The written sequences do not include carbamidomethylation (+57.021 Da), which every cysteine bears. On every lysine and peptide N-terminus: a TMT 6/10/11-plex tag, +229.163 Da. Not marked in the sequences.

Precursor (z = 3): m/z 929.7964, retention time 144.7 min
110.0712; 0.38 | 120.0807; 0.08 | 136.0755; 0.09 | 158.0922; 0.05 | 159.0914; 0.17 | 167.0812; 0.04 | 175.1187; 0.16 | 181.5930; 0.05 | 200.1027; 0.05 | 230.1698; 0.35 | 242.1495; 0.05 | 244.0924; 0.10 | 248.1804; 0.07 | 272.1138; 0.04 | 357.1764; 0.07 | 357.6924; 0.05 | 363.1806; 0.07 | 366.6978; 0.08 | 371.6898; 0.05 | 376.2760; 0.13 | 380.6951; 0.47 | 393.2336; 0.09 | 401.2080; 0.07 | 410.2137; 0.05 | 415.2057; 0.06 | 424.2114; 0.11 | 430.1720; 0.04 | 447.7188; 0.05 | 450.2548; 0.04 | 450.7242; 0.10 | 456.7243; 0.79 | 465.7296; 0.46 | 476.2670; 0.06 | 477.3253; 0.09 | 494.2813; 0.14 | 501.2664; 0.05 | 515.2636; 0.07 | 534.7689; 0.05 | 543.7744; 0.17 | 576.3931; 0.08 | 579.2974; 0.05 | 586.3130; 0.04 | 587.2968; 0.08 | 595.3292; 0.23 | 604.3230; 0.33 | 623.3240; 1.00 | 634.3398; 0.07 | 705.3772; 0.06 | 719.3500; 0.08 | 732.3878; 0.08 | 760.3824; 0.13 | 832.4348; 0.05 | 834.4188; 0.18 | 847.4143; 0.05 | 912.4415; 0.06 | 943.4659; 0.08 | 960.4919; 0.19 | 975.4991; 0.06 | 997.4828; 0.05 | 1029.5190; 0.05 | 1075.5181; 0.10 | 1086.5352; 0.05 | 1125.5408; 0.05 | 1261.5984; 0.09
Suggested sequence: YTEHST[Dehydrated]VGLAQQWDQLDQLGMR 0.85; alternatively YTEHS[Dehydrated]TVGLAQQWDQLDQLGMR 0.05
Same sequence; the site is what is uncertain.
Molecular formula: C119[13C]4H188N33[15N]O38S; Precursor error: +0.9 ppm; Bonds covered: 17 of 21; Source protein: Spectrin alpha chain, non-erythrocytic 1 (SPTAN1, A0A0B8RZ36); Location: 2262-2283; Residues the ladder does not order: L9-Q12, G20-M21
Fragment matches (top candidate):
175.1187: y1
363.1806: y3
476.2670: y4
604.3230: y5
719.3500: y6
832.4348: y7
960.4919: y8
1075.5181: y9
1261.5984: y10
393.2336: b1
494.2813: b2
623.3240: b3
760.3824: b4
380.6951: b4(2+)
847.4143: b5
424.2114: b5(2+)
465.7296: b6(2+)
1029.5190: b7
515.2636: b7(2+)
1086.5352: b8
543.7744: b8(2+)
158.0922: y1-NH3
587.2968: y5-NH3
943.4659: y8-NH3
371.6898: b4-H2O(2+)
415.2057: b5-H2O(2+)
912.4415: b6-H2O
456.7243: b6-H2O(2+)
534.7689: b8-H2O(2+)
595.3292: a3
732.3878: a4
200.1027: internal AQ
242.1495: internal QL
244.0924: internal DQ
357.1764: internal DQL
430.1720: internal QWD
110.0712: imm. H
136.0755: imm. Y
159.0914: imm. W
230.1698: cleaved tag

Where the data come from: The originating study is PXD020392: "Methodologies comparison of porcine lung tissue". Sample from Sus scrofa domesticus. Recorded for this sample: material: lung tissue; tmt mix: control and hydrogen sulfide inhalation lung samples; fraction: fraction 4. Enzyme: trypsin. Instrument: Orbitrap Fusion Lumos (fragmentation by HCD).